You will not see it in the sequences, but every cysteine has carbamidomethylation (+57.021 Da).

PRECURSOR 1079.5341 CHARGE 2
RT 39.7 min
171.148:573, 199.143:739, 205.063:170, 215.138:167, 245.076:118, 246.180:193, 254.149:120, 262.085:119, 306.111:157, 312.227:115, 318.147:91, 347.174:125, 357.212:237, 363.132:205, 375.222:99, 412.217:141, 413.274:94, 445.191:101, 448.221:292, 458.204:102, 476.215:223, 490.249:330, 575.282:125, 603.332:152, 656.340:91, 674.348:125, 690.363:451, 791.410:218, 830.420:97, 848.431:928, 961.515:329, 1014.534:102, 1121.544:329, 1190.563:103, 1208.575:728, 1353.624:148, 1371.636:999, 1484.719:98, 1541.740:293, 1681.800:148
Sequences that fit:
  VVITGM(+15.99)GIYSCIGTSLDEVK | 99%
Calculated mass: 2157.0697 Da; Precursor error: -7.5 ppm; Bond coverage: 16 of 19; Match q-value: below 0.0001; From protein: 3-oxoacyl-[acyl-carrier-protein] synthase 1 (Fjoh_1106, A5FKY0); Residues: 5-24; Measured neutral mass: 2157.054 Da
Ion assignments:
y12: 1371.636
y8: 848.431
b2: 199.143
y11: 1208.575
a2: 171.148
y6: 690.363
y4: 490.249
y9: 961.515
y10: 1121.544
y14: 1541.740
y3-H2O: 357.212
y7: 791.410
internal-TGM(+15.99)G: 363.132
y2: 246.180
internal-GM(+15.99): 205.063
internal-IT: 215.138
internal-TGM(+15.99): 306.111
y5: 603.332
y12-H2O: 1353.624
y16-CH4SO: 1681.800
b7: 674.348
internal-GM(+15.99)G: 262.085
internal-DE: 245.076
b3: 312.227
y11-H2O: 1190.563
internal-SLDE: 445.191
y3: 375.222
y13: 1484.719
y8-H2O: 830.420
b4: 413.274
b7-H2O: 656.340
internal-M(+15.99)GI: 318.147

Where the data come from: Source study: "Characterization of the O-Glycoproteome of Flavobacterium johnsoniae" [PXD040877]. This sample is of Flavobacterium johnsoniae UW101 origin. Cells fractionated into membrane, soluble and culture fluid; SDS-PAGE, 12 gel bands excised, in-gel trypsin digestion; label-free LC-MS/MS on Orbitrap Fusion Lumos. Sample conditions: strain: UW101; material: soluble fraction; extract: SDS-PAGE gel bands, trypsin digest. The enzyme used for digestion was trypsin. Tandem mass spectra were obtained on Orbitrap Fusion Lumos.